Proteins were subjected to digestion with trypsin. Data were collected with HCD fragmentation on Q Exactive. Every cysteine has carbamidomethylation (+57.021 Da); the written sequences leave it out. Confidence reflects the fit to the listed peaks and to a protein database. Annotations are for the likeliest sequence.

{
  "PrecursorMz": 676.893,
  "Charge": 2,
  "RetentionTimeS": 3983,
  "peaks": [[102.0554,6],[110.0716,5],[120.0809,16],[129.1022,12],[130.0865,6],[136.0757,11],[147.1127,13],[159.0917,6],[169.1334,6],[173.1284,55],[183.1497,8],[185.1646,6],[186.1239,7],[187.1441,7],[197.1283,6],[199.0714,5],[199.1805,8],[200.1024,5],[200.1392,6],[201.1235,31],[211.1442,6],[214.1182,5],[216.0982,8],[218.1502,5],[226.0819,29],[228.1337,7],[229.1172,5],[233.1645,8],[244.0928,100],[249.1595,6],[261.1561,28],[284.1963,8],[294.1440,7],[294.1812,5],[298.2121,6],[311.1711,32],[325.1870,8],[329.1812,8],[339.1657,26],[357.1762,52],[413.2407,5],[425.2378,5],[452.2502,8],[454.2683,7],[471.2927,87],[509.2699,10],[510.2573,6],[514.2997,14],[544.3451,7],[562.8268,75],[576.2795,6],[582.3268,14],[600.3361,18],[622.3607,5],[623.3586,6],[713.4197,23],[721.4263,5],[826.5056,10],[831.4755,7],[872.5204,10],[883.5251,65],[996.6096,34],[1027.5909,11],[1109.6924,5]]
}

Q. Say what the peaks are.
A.
mz,ion
147.1127,y1
261.1561,y2
471.2927,y4
600.3361,y5
713.4197,y6
826.5056,y7
883.5251,y8
996.6096,y9
1109.6924,y10
244.0928,b2
357.1762,b3
129.1022,y1-H2O
130.0865,y1-NH3
454.2683,y4-NH3
582.3268,y5-H2O
226.0819,b2-H2O
339.1657,b3-H2O
452.2502,b4-H2O
509.2699,b5-H2O
510.2573,b5-NH3
622.3607,b6-H2O
102.0554,a1
216.0982,a2
329.1812,a3
183.1497,PI-CO internal
200.1392,NI-CO internal
211.1442,PI internal
228.1337,NI internal
284.1963,ILG internal
325.1870,PIN internal
413.2407,GLIE internal

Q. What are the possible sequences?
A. ENILGLIEPINK (very high)

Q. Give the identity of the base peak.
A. For m/z 244.0928, the assignment is b2: the first 2 residues (EN), charge 1+.

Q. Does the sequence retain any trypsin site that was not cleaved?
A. It has none.

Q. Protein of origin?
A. Putative hydroxypyruvate isomerase (PSYICH_LOCUS4143, A0A9P0CNW0), residues 176 to 187.

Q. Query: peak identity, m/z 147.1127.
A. The ion observed at m/z 147.1127 is y1. It represents the last residue (K), charge 1+.